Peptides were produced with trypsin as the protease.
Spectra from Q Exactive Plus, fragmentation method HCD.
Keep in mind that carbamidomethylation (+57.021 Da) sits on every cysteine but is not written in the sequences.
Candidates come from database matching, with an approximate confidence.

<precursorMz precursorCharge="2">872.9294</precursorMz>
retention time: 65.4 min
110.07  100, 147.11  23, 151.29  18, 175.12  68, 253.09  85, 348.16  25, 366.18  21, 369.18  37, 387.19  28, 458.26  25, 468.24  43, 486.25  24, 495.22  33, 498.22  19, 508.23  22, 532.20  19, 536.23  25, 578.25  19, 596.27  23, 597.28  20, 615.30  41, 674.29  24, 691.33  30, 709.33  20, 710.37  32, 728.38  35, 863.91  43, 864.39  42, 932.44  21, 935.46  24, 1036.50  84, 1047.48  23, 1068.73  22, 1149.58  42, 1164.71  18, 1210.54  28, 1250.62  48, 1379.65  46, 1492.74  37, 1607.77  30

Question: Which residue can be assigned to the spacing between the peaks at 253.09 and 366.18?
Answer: Measured gap 113.09 versus residue mass 113.08: a match to leucine or isoleucine (L/I).

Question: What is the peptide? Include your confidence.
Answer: HDLETITFQEQEVR
ID confidence: confident, 99%

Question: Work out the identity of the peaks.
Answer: 110.07 H immonium | 175.12 y1 | 253.09 b2 | 348.16 b3-H2O | 366.18 b3 | 495.22 b4 | 578.25 b5-H2O | 596.27 b5 | 691.33 b6-H2O | 863.91 parent-H2O²⁺ | 935.46 y7 | 1036.50 y8 | 1149.58 y9 | 1250.62 y10 | 1492.74 y12 | 1607.77 y13